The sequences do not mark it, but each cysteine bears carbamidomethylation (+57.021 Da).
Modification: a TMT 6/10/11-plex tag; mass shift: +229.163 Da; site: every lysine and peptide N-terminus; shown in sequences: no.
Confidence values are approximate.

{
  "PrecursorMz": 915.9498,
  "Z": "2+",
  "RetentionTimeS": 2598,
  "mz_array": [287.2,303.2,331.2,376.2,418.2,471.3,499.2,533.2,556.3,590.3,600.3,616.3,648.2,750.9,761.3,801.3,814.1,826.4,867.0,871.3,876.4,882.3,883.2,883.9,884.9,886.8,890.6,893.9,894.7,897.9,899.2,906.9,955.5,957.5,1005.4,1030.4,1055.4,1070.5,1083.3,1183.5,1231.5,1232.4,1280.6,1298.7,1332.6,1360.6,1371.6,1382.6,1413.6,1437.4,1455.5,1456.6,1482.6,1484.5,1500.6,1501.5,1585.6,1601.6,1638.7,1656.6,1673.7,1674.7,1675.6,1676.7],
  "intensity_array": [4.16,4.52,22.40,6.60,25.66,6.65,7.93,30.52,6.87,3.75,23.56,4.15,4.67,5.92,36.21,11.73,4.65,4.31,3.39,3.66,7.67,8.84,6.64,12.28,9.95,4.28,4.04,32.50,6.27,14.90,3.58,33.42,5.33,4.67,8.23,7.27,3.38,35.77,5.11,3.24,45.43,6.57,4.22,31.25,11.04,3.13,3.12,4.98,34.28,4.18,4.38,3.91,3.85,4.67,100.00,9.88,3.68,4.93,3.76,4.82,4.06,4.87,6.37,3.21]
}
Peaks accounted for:
* 418.2 = y4
* 533.2 = y5
* 648.2 = y6
* 761.3 = y7
* 876.4 = y8
* 1005.4 = y9
* 1231.5 = y11
* 616.3 = y11++
* 1332.6 = y12
* 1500.6 = y14
* 750.9 = y14++
* 331.2 = b1
* 499.2 = b3
* 600.3 = b4
* 826.4 = b6
* 955.5 = b7
* 1070.5 = b8
* 1183.5 = b9
* 1298.7 = b10
* 1413.6 = b11
* 1484.5 = b12
* 1585.6 = b13
* 1656.6 = b14
* 1482.6 = y14-H2O
* 1280.6 = b10-H2O
* 1638.7 = b14-H2O
* 303.2 = a1
* 471.3 = a3
* 906.9 = precursor-H2O++
* 1232.4 = y11 isotope
* 1501.5 = y14 isotope
Sequence: TPATPEEDLDDATAR
Assignment confidence: 0.99
PTMs: only the fixed ones; Elemental formula: C73[13C]4H124N19[15N]O31; Precursor error: +0.2 ppm; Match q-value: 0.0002; Source protein: Janus kinase and microtubule-interacting protein 1 (JAKMIP1, Q96N16); Residues: 467-481; Taxon: Homo sapiens; Measured neutral mass: 1829.885 Da; Residues the ladder does not order: P2-A3, P5-E6

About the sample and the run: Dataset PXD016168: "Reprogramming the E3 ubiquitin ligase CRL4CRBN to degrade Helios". The sample under study is from Homo sapiens. Conditions of this sample: run type: fraction series; strain: Jurkat; material: cells; health: T-cell acute lymphoblastic leukemia cell line; time: 4 hours; tmt channels: vehicle (DMSO) x3, ALV1 1 µM, ALV2 1 µM; fraction: 1. Protease used: trypsin. Setup: Orbitrap Fusion Lumos, CID. The fragment scans are low resolution (about ±0.5 m/z).